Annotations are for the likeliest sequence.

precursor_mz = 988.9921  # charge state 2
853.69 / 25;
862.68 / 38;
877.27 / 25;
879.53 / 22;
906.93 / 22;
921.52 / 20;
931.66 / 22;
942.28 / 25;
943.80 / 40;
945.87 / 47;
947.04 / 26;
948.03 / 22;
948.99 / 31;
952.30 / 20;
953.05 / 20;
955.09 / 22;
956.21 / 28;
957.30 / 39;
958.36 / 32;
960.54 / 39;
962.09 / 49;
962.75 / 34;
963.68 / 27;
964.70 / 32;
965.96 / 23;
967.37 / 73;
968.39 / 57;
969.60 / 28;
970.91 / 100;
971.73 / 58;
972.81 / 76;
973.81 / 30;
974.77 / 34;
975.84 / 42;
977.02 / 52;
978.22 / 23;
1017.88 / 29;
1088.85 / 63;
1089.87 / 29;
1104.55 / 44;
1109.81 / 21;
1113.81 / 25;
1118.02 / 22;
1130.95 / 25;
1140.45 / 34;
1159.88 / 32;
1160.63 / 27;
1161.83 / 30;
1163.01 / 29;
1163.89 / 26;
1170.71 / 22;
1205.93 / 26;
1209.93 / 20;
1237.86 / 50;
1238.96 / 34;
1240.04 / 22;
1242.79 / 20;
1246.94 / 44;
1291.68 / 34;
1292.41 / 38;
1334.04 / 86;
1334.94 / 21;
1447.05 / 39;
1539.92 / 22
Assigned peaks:
1017.88 → y10
1088.85 → y11 +A
1159.88 → y12 +A
1246.94 → y13 +S
1334.04 → y14 +S
1447.05 → y15 +L
960.54 → b11
1089.87 → y11 isotope
1334.94 → y14 isotope
Peptide: ESGEGALSSAANETAASAILK, strong
PTMs: none; Molecular formula: C81H137N23O34; Calculated monoisotopic mass: 1975.9698 Da; Precursor error: -0.1 ppm; Intensity explained: 17%; Backbone bonds with an ion: 6 of 20; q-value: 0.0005; Organism: Selaginella moellendorffii; Precursor neutral mass: 1975.970 Da; Order taken from the database: E1-A6, N12-K21

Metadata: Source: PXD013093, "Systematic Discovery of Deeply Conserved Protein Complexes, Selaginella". Derived from Selaginella moellendorffii. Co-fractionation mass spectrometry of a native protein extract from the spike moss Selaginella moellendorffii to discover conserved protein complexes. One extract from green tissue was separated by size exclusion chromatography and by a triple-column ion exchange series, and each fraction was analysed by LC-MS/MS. Sample details: run type: fraction series; material: green tissue; extract: native protein extract, size exclusion chromatography; fraction: SEC fraction 23. Protease: trypsin. Instrument for these spectra: Orbitrap Fusion Lumos. The fragment scans are low resolution (about ±0.5 m/z).